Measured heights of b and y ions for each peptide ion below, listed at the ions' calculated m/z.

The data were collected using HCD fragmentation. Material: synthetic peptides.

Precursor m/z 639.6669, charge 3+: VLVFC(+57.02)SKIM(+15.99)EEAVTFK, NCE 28
147.113 7 y1
213.160 72 b2
294.181 7 y2
312.228 12 b3
395.229 13 y3
494.297 3 y4
565.334 5 y5
649.837 18 y11(2+)
694.377 1 y6
712.352 1 b12(2+)
729.852 47 y12(2+)
803.386 100 y13(2+)
812.410 1 b14(2+)
823.420 4 y7
852.920 96 y14(2+)
909.462 16 y15(2+)
970.455 7 y8
1083.539 7 y9
1211.634 2 y10
1298.666 4 y11
1458.697 1 y12

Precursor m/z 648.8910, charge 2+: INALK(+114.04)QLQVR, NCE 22
175.119 50 y1
228.134 42 b2
274.187 21 y2
299.171 46 b3
402.246 36 y3
412.255 27 b4
515.330 21 y4
535.327 100 y8(2+)
592.349 26 y9(2+)
643.389 75 y5
654.393 33 b5
885.526 70 y6
895.536 35 b7
1069.648 28 y8
1122.663 25 b9

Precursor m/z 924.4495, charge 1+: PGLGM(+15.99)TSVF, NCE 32
155.081 62 b2
166.086 5 y1
265.155 11 y2
268.166 50 b3
325.187 89 b4
453.234 11 y4
472.222 100 b5
573.270 45 b6
660.302 80 b7
759.371 57 b8
827.397 5 y8

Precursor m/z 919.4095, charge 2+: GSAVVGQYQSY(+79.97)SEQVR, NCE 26
175.119 10 y1
216.098 12 b3
274.187 6 y2
315.166 68 b4
402.246 6 y3
414.235 33 b5
471.256 6 b6
531.289 4 y4
599.315 9 b7
618.321 15 y5
620.256 6 y9(2+)
684.285 3 y10(2+)
712.796 13 y11(2+)
762.330 63 y12(2+)
811.864 16 y13(2+)
847.383 8 y14(2+)
861.350 13 y6
890.437 6 b9
948.382 41 y7
977.469 2 b10
1076.441 14 y8
1220.498 2 b11
1239.504 57 y9
1367.563 4 y10
1424.584 100 y11
1523.653 28 y12
1564.632 2 b14

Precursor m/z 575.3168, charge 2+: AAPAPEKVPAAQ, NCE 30
143.081 5 b2
147.076 22 y1
218.114 10 y2
240.134 25 b3
311.171 11 b4
386.203 42 y4
420.235 100 y8(2+)
431.245 5 b9(2+)
455.753 6 y9(2+)
485.272 4 y5
504.280 54 y10(2+)
539.798 4 y11(2+)
613.367 4 y6
742.409 3 y7
764.430 8 b8
839.462 84 y8
861.483 9 b9
910.499 10 y9
932.520 2 b10
1003.557 4 b11
1007.552 5 y10

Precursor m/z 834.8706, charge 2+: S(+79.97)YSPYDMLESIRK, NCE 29
147.113 3 y1
303.214 8 y2
331.069 21 b2
416.298 2 y3
418.101 16 b3
496.266 3 y8(2+)
503.330 20 y4
577.797 2 y9(2+)
626.324 100 y10(2+)
632.373 18 y5
669.840 39 y11(2+)
745.457 18 y6
751.371 9 y12(2+)
876.497 26 y7
991.524 18 y8
1154.587 10 y9
1251.640 46 y10
1338.672 3 y11